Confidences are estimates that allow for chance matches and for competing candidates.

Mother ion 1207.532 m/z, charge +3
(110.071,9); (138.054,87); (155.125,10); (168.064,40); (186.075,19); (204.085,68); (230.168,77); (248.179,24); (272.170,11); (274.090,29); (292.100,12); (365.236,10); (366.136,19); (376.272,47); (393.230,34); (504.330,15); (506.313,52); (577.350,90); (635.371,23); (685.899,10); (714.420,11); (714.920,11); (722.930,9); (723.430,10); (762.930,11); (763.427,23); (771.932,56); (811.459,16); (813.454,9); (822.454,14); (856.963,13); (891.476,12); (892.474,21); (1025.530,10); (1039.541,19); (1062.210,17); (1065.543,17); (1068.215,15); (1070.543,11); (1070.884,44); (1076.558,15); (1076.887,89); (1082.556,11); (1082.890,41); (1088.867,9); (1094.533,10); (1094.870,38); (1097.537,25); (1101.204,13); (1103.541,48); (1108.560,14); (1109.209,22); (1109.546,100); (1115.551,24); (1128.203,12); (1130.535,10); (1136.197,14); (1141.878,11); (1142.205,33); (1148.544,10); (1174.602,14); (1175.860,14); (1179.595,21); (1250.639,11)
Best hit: [+229.1629]-YLAPHSATK[+229.1629]DTS[+79.9663]S[+79.9663]GS[+79.9663]AAAS[+79.9663]FEQMQK[+229.1629]
Probability correct: 85%
Other contenders: [+229.1629]-YLAPHSATK[+229.1629]DT[+79.9663]SS[+79.9663]GS[+79.9663]AAAS[+79.9663]FEQMQK[+229.1629] [5%]
Same sequence; the site is what is uncertain.
Formula: C135[13C]12H237N34[15N]3O58P4S
Calculated monoisotopic mass: 3619.5718 Da
Backbone bonds with an ion: 13 of 24
Protein: Vitellogenin 4 precursor (vtg4, A0A8M1NAN4)
Position in protein: 1131-1155
Residues whose order the peaks leave open: P4-H5, S6-K9, S12-S19
Matched peaks under the best match: b3 at 577.350; whole tag at 230.168; b10^2 at 771.932; b2 at 506.313; y1 at 376.272; b1 at 393.230; y4 at 763.427; y3 at 635.371; y8-H3PO4 at 1179.595; y5 at 892.474; y6 at 1039.541; b5 at 811.459; y2 at 504.330; y7-H3PO4 at 1108.560; b11^2 at 822.454; b12-H3PO4^2 at 856.963; y9-H3PO4 at 1250.639; b10-H2O^2 at 762.930; b9^2 13C at 714.920; b9^2 at 714.420; a1 at 365.236; immonium H at 110.071; b11-H2O^2 at 813.454

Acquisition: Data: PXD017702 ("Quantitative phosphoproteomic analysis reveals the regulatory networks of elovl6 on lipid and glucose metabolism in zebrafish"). The sample is from Danio rerio. The sample: material: liver; extract: IMAC phosphopeptide enrichment; tmt mix: wild type and elovl6 knockout livers. Digestion enzyme: trypsin. Fragmentation by HCD; spectra measured on Q Exactive Plus.